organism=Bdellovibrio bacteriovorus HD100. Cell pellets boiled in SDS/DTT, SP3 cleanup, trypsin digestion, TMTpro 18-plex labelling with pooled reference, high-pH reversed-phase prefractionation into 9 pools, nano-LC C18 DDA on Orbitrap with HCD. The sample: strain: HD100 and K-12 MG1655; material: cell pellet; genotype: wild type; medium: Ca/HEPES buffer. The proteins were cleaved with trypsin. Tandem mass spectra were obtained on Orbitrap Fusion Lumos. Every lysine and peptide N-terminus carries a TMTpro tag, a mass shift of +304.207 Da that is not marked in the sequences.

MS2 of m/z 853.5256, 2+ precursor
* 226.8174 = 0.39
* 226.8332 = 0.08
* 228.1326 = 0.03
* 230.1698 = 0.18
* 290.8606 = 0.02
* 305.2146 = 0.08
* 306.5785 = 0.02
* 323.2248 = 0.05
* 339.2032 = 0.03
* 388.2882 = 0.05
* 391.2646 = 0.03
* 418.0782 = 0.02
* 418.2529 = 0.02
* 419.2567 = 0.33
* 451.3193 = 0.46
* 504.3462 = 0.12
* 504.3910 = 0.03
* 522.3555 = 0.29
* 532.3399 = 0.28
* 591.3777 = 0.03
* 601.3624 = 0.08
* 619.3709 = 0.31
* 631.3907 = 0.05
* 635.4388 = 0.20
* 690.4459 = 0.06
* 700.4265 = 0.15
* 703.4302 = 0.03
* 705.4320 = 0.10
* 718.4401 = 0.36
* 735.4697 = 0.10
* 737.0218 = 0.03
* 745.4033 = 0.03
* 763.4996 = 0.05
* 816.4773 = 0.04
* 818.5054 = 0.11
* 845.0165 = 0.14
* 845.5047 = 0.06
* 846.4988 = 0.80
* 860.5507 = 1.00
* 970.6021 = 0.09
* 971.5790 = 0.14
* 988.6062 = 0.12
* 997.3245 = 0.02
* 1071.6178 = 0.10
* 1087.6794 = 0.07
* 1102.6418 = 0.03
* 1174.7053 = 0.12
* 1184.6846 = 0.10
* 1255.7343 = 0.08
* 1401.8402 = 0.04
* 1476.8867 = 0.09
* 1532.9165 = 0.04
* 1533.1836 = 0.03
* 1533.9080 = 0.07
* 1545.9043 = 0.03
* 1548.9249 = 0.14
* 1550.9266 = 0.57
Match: NISVQPQLAK (very high)
Chemical formula: C64[13C]14H134N16[15N]4O21 | Monoisotopic mass: 1705.0384 Da | Matched intensity: 70% | Bond coverage: 9 of 9 | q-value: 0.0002 | Protein match: Lipoprotein (Bd0415, Q6MQP5) | Observed mass: 1705.037 Da
Matched peaks: 860.55 [y(5)], 846.50 [b(5)], 451.32 [y(1)], 718.44 [b(4)], 419.26 [b(1)], 619.37 [b(3)], 522.36 [y(2)], 532.34 [b(2)], 635.44 [y(3)], 700.43 [b(4)-H2O], 971.58 [y(6)-NH3], 845.02 [precursor-NH3^2+], 988.61 [y(6)], 1174.71 [y(8)], 504.35 [a(2)], 818.51 [a(5)], 1184.68 [b(8)], 1071.62 [b(7)], 305.21 [intact tag], 1255.73 [b(9)], 601.36 [b(3)-H2O], 1087.68 [y(7)], 690.45 [a(4)], 763.50 [y(4)], 591.38 [a(3)], 391.26 [a(1)], 339.20 [int PQL], 228.13 [int VQ]